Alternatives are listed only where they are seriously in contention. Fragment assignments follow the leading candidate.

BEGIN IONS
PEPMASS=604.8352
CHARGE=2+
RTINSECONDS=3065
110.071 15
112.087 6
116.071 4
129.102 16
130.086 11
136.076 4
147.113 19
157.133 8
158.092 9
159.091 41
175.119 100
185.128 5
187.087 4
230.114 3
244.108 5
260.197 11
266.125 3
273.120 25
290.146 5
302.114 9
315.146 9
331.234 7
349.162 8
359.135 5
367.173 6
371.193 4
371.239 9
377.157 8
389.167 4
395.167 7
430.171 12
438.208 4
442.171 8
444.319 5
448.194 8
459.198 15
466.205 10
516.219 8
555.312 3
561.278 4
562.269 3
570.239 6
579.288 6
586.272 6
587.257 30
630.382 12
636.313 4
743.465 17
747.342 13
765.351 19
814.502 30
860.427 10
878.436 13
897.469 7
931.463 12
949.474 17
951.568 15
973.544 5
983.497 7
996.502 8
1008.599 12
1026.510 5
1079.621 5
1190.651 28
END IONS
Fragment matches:
y1 +K	147.11
y2 +L	260.20
y3 +A	331.23
y4 +I	444.32
y6 +GE	630.38
y7 +L	743.47
y8 +A	814.50
y9 +H	951.57
y11 +AG	1079.62
b4	395.17
b5 +A	466.21
b6 +L	579.29
b6^2	290.15
b7 +G	636.31
b8 +E	765.35
b9 +I	878.44
b10 +A	949.47
y1-H2O	129.10
y1-NH3	130.09
b4-H2O	377.16
b5-H2O	448.19
b6-H2O	561.28
b8-H2O	747.34
b9-H2O	860.43
b10-H2O	931.46
a3	230.11
a4	367.17
a5	438.21
int(AL-CO)	157.13
int(AL)	185.13
int(AGH)	266.13
int(ALGE)	371.19
H immonium	110.07
Leading candidate: EAGHALGEIALK - firm, 99%
Mods: none
Molecular formula: C53H89N15O17
Theoretical neutral mass: 1207.6561 Da
Precursor mass error: -0.2 ppm
Backbone bonds with an ion: 10 of 11
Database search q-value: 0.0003
Measured neutral mass: 1207.656 Da
Stretches of unproven order: A2-G3

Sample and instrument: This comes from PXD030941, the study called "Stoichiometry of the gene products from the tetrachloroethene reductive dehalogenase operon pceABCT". The protease here was trypsin. The mass spectrometer was Orbitrap Exploris 480.